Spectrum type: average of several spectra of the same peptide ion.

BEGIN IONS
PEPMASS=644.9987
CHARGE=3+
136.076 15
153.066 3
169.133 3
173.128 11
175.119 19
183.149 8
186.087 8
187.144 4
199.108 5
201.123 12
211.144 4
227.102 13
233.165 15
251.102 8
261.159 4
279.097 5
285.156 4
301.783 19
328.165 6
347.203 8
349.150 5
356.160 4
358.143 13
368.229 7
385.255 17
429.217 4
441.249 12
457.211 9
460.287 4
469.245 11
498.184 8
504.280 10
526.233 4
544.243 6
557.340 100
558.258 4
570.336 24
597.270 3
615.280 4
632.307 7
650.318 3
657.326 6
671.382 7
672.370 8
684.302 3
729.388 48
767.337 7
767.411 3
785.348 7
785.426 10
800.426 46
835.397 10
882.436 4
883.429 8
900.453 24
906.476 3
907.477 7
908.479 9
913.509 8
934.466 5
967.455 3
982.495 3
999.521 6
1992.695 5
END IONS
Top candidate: EPFLYGQVVDNTGQPIR, confident, 99%
Modifications: none; Calculated mass: 1931.9741 Da; Source protein: Membrane-bound lytic murein transglycosylase C (mltC, P0C066); Location: 130-146; Species: Escherichia coli; Order not fixed by the main ion series: E1-P2, F3-Y5, G6-Q7, G13-Q14, P15-I16
Peak assignments: Y immonium (136.076), y(1) (175.119), a(2) (199.108), b(2) (227.102), internal GQV (285.156), internal YGQ (349.150), b(3)-H2O (356.160), y(3)-NH3 (368.229), y(3) (385.255), b(4)-H2O (469.245), y(5) (570.336), b(5)-H2O (632.307), b(5) (650.318), y(6) (671.382), y(7)-H2O (767.411), y(7) (785.426), b(7) (835.397), y(8)-H2O (882.436), y(8)-NH3 (883.429), y(8) (900.453), a(8) (906.476), b(8) (934.466), y(9)-NH3 (982.495), y(9) (999.521)

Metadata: The sample was obtained from Escherichia coli. The spectra were recorded with HCD fragmentation.